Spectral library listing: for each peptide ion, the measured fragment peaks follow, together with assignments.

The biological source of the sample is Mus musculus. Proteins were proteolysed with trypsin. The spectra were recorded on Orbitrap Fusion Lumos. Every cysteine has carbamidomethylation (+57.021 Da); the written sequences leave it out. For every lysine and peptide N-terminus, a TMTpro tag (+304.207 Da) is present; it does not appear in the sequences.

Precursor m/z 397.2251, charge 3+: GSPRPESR
110.071 ... 56 / 112.087 ... 19 [imm R-NH3] / 113.071 ... 9 /
115.086 ... 14 / 116.070 ... 12 / 118.062 ... 8 /
120.069 ... 12 / 120.081 ... 11 / 136.075 ... 7 /
158.092 ... 21 [y1-NH3] / 175.119 ... 64 [y1] / 177.090 ... 6 /
195.076 ... 7 / 199.107 ... 9 [PE-CO internal] / 212.139 ... 13 /
227.102 ... 15 [PE internal] / 230.170 ... 10 / 237.134 ... 27 /
244.626 ... 6 [y4(2+)] / 245.124 ... 12 [y2-NH3] / 254.161 ... 8 [PR internal] /
262.151 ... 99 [y2] / 305.214 ... 26 [tag ion] / 314.134 ... 6 [PES internal] /
323.225 ... 9 / 361.183 ... 7 / 362.236 ... 26 [b1] /
388.288 ... 7 / 391.193 ... 9 [y3] / 421.273 ... 16 [a2] /
428.213 ... 7 / 449.267 ... 39 [b2] / 450.764 ... 8 /
451.319 ... 21 / 470.236 ... 11 [y4-H2O] / 471.219 ... 20 [y4-NH3] /
488.246 ... 91 [y4] / 531.267 ... 6 / 563.348 ... 7 /
567.288 ... 8 [PRPES internal] / 585.298 ... 7 / 611.310 ... 15 /
627.320 ... 10 [y5-NH3] / 636.358 ... 10 / 638.364 ... 7 /
659.321 ... 6 / 681.367 ... 13 / 699.378 ... 8 /
724.373 ... 65 [y6-NH3] / 741.399 ... 14 [y6] / 745.402 ... 11 /
768.396 ... 9 / 771.390 ... 11 / 773.396 ... 13 /
811.405 ... 19 [y7-NH3] / 825.420 ... 12 / 868.425 ... 27 /
876.437 ... 8 / 878.439 ... 11 / 959.500 ... 7 /
998.502 ... 8 / 1016.518 ... 25 / 1034.541 ... 100 /
1189.660 ... 13 [precursor]
Confidence: 0.99

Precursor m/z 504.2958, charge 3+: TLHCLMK
110.071 ... 81 [imm H] / 120.081 ... 5 / 136.076 ... 8 /
155.093 ... 4 / 175.119 ... 10 / 223.155 ... 4 [LH-CO internal] /
230.170 ... 19 / 235.119 ... 9 / 246.127 ... 18 [CL-CO internal] /
251.150 ... 5 [LH internal] / 274.122 ... 5 [CL internal] / 298.097 ... 5 [HC internal] /
300.061 ... 4 / 303.177 ... 13 / 305.214 ... 25 [tag ion] /
314.708 ... 7 / 323.225 ... 8 / 337.219 ... 15 /
362.236 ... 10 / 364.160 ... 11 / 376.251 ... 7 /
388.251 ... 7 / 388.288 ... 10 / 404.191 ... 20 /
404.280 ... 6 / 406.262 ... 49 [b1] / 408.721 ... 15 [b4(2+)] /
418.298 ... 6 / 433.273 ... 24 / 451.320 ... 57 [y1] /
461.304 ... 5 / 475.317 ... 9 / 491.351 ... 14 [a2] /
501.335 ... 13 [b2-H2O] / 518.343 ... 4 / 519.346 ... 100 [b2] /
546.321 ... 10 / 546.357 ... 19 / 562.350 ... 4 /
564.331 ... 17 / 582.360 ... 43 [y2] / 604.268 ... 4 /
607.373 ... 5 / 617.357 ... 7 / 628.410 ... 12 [a3] /
635.367 ... 28 / 656.404 ... 56 [b3] / 659.441 ... 7 /
662.364 ... 5 / 691.394 ... 8 / 695.444 ... 20 [y3] /
725.426 ... 34 / 734.435 ... 9 / 776.482 ... 6 /
788.440 ... 24 / 812.363 ... 7 / 837.507 ... 9 /
850.498 ... 7 / 852.504 ... 7 / 855.474 ... 12 [y4] /
925.446 ... 6 / 929.519 ... 5 [b5] / 1062.505 ... 7 /
1412.769 ... 6
Confidence: 0.99

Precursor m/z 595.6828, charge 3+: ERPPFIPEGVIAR
110.071 ... 7 / 120.081 ... 31 [imm F] / 136.076 ... 18 /
169.133 ... 5 / 175.119 ... 18 [y1] / 201.123 ... 4 /
217.097 ... 4 / 217.137 ... 5 / 229.118 ... 4 /
230.170 ... 15 / 235.107 ... 13 / 263.102 ... 37 /
267.117 ... 9 / 284.087 ... 5 / 305.214 ... 13 [tag ion] /
323.225 ... 8 / 335.696 ... 6 [b3-NH3(2+)] / 376.186 ... 21 /
388.288 ... 6 / 402.284 ... 4 / 418.298 ... 4 /
434.257 ... 6 [b1] / 450.317 ... 10 / 451.320 ... 63 /
452.282 ... 9 / 491.239 ... 11 / 491.315 ... 5 /
515.330 ... 11 [y5] / 521.354 ... 13 / 522.357 ... 35 /
522.811 ... 4 [b6(2+)] / 548.373 ... 5 / 573.332 ... 8 [b2-NH3] /
581.325 ... 13 / 592.326 ... 18 / 598.346 ... 4 [y11(2+)] /
598.389 ... 24 / 618.414 ... 10 / 650.347 ... 4 /
654.302 ... 13 / 664.370 ... 11 [b9(2+)] / 668.357 ... 9 /
684.417 ... 12 / 685.420 ... 28 / 699.906 ... 5 /
701.451 ... 5 / 711.399 ... 12 / 713.904 ... 9 [b10(2+)] /
737.380 ... 7 / 739.394 ... 20 / 741.425 ... 20 [y7] /
755.389 ... 9 / 854.507 ... 4 [y8] / 914.500 ... 7 [b5-NH3] /
932.410 ... 7 / 949.579 ... 5 / 1033.633 ... 5 /
1055.495 ... 10 / 1098.628 ... 6 [y10] / 1195.681 ... 29 [y11] /
1426.799 ... 4 [b10] / 1610.886 ... 15 / 1628.910 ... 100 /
1655.899 ... 5
Confidence: 0.99